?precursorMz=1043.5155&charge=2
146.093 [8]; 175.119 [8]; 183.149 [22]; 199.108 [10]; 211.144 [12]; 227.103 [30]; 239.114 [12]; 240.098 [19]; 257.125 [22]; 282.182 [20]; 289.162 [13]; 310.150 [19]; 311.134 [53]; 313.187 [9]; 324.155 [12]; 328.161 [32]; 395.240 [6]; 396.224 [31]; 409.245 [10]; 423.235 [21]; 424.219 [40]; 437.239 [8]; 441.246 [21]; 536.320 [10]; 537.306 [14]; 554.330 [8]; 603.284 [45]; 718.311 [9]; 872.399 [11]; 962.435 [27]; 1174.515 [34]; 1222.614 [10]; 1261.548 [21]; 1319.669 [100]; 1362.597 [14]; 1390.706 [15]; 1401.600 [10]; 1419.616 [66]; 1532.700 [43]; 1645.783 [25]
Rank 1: QQAIILGTSPDMIDNAENR 99%
Molecular formula: C86H144N26O32S
Explained intensity: 66%
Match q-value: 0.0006
Fragment matches:
* 1419.616 = y13
* 311.134 = b3-17
* 603.284 = y5
* 1532.700 = y14
* 424.219 = b4-17
* 1174.515 = y10
* 328.161 = b3
* 962.435 = y8
* 1645.783 = y15
* 257.125 = b2
* 423.235 = b4-18
* 441.246 = b4
* 1261.548 = y11
* 240.098 = b2-17
* 310.150 = b3-18
* 537.306 = b5-17
* 1362.597 = y12
* 289.162 = y2
* 239.114 = b2-18
* 1401.600 = y13-18
* 536.320 = b5-18
* 313.187 = int(QAI)
* 718.311 = y6
* 175.119 = y1
* 554.330 = b5

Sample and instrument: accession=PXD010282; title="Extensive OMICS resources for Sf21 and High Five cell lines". The study's record names Spodoptera frugiperda and Trichoplusia ni. Recorded for this sample: strain: Sf21; material: cells; extract: tryptic peptides, high pH reversed-phase prefractionated; method: MaxQuant Andromeda peak list, HCD FTMS. Proteolysis: trypsin. Fragment m/z values are singly charged equivalents where a charge could be assigned, and as recorded otherwise.